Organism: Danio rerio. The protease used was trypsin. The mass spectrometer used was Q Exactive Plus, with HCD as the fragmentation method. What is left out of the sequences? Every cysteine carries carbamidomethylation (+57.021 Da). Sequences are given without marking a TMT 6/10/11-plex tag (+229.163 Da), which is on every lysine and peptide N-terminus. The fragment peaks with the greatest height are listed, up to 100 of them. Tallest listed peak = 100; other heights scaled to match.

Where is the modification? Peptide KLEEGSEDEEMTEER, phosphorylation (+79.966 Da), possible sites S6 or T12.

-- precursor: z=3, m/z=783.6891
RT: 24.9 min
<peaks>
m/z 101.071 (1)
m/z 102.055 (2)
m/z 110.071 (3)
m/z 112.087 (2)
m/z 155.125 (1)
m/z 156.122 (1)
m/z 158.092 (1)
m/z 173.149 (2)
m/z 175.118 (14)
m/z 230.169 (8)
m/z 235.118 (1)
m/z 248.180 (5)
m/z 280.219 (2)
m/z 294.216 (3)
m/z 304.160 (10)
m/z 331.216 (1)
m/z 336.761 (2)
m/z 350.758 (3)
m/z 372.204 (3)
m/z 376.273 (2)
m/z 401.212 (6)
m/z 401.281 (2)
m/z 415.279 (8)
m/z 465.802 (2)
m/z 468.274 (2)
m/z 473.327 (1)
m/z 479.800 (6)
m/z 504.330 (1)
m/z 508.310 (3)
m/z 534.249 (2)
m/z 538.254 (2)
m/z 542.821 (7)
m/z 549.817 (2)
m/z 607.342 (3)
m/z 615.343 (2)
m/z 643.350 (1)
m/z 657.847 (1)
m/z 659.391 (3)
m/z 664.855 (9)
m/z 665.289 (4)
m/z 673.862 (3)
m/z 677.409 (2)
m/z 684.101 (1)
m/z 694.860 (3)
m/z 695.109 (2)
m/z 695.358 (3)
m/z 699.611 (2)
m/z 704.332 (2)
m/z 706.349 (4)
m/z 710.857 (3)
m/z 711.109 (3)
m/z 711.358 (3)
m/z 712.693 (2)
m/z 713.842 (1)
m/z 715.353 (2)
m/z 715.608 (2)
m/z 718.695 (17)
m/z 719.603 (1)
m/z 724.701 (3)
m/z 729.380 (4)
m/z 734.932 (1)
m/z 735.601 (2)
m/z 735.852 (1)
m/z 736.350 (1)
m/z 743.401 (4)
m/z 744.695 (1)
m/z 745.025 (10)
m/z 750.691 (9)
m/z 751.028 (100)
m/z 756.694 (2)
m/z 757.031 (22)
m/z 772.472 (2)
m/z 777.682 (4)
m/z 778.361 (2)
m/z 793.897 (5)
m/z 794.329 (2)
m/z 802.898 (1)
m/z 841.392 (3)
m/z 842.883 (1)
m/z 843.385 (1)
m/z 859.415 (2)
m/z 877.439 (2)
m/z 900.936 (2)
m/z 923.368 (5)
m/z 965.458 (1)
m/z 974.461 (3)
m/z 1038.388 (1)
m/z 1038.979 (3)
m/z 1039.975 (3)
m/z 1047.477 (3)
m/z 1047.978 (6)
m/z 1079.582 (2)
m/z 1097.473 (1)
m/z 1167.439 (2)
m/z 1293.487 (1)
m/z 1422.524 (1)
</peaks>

When tested against y5 at 665.289, y6 at 794.329 and y7 at 923.368, the placement at S6 holds and the placement at T12 does not. The site is S6, and the peptide is written KLEEGS[+79.9663]EDEEMTEER.

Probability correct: 0.99
Ions assigned:
102.055 immonium E
112.087 immonium R-NH3
158.092 y1-NH3
175.118 y1
230.169 tag ion
294.216 b1²⁺
304.160 y2
350.758 b2²⁺
415.279 b3²⁺
479.800 b4²⁺
508.310 b5²⁺
534.249 y4
542.821 b6-H3PO4²⁺
607.342 b7-H3PO4²⁺
664.855 b8-H3PO4²⁺
665.289 y5
713.842 b8²⁺
729.380 b9-H3PO4²⁺
751.028 parent-H3PO4³⁺
777.682 parent-H2O³⁺
778.361 b9²⁺
793.897 b10-H3PO4²⁺
794.329 y6
842.883 b10²⁺
843.385 b10²⁺ M+1
859.415 b11-H3PO4²⁺
923.368 y7
974.461 b13-H3PO4²⁺
1038.388 y8
1038.979 b14-H3PO4²⁺
1167.439 y9
1293.487 y11-H3PO4
1422.524 y12-H3PO4